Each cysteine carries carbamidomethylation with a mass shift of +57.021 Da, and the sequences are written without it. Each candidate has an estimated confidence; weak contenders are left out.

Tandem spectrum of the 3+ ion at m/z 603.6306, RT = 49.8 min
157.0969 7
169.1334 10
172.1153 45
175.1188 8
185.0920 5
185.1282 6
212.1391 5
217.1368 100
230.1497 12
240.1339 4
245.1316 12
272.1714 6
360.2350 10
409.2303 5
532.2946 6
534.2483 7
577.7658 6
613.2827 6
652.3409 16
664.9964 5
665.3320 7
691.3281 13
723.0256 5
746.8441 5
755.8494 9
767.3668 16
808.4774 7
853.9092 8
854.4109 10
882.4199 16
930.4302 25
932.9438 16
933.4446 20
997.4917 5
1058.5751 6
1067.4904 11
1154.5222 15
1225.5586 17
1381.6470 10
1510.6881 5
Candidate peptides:
1. PSSGMSGFSYSAKIHPR | 0.90
Modifications: none
Monoisotopic mass: 1807.8676 Da
Mass error: +1.3 ppm
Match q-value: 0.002
Neutral mass: 1807.870 Da
Residues the ladder does not order: P1-S2, S3-F8, S9-Y10, S11-I14
Peak labels:
ion	m/z
a2	157.0969
y1	175.1188
b2	185.0920
y2	272.1714
y3	409.2303
y7	808.4774
y9	1058.5751

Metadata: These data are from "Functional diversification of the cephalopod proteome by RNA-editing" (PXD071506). The study covers Homo sapiens and Doryteuthis pealeii. Protein cleavage by trypsin. Fragmentation: HCD; instrument: Orbitrap Exploris 480.